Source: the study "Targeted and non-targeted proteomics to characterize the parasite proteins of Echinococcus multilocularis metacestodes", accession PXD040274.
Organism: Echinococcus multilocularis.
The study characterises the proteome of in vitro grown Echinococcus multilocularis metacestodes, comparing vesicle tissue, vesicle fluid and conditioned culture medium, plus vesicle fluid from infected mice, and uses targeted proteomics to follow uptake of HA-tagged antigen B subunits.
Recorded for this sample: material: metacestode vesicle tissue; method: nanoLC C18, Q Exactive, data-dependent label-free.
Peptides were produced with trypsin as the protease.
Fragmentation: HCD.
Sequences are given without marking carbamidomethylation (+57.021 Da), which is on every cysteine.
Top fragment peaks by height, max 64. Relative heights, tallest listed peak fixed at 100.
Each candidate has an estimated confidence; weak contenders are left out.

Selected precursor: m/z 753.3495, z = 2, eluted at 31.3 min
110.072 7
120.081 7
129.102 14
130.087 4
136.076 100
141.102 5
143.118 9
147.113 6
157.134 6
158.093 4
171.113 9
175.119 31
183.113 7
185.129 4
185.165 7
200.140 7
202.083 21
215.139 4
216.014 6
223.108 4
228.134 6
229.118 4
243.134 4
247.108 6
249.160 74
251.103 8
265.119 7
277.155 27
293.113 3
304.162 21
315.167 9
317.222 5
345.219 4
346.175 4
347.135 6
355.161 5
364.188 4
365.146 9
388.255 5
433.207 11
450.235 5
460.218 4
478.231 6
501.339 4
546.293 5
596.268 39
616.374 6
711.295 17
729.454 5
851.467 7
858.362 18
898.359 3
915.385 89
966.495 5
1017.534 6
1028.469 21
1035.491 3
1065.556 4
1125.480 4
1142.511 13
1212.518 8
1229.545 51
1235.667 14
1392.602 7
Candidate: IYSNLGFDYEER 0.99
PTMs: none
Molecular formula: C68H96N16O23
Monoisotopic mass: 1504.6834 Da
Explained intensity: 81%
Cleavages seen: 11 of 11
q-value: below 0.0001
Source protein: Prohibitin (EmuJ_000738700, A0A068Y4X6)
Protein positions: 109-120
Organism: Echinococcus multilocularis
Residues the ladder does not order: none
Labelled peaks:
- y1 +R, 175.119
- y2 +E, 304.162
- y3 +E, 433.207
- y4 +Y, 596.268
- y5 +D, 711.295
- y6 +F, 858.362
- y7 +G, 915.385
- y8 +L, 1028.469
- y9 +N, 1142.511
- y10 +S, 1229.545
- y11 +Y, 1392.602
- b2 +IY, 277.155
- b3 +S, 364.188
- b4 +N, 478.231
- y1-NH3, 158.093
- y7-NH3, 898.359
- y9-NH3, 1125.480
- y10-NH3, 1212.518
- b3-H2O, 346.175
- b4-H2O, 460.218
- a2, 249.160
- a4, 450.235
- internal-LG-CO, 143.118
- internal-LG, 171.113
- internal-NL-CO, 200.140
- internal-SN, 202.083
- internal-YS-CO, 223.108
- internal-NL, 228.134
- internal-YS, 251.103
- internal-YE-CO, 265.119
- internal-YE, 293.113
- internal-SNL, 315.167
- internal-YSN-H2O, 347.135
- internal-YSN, 365.146
- imm(F), 120.081
- imm(Y), 136.076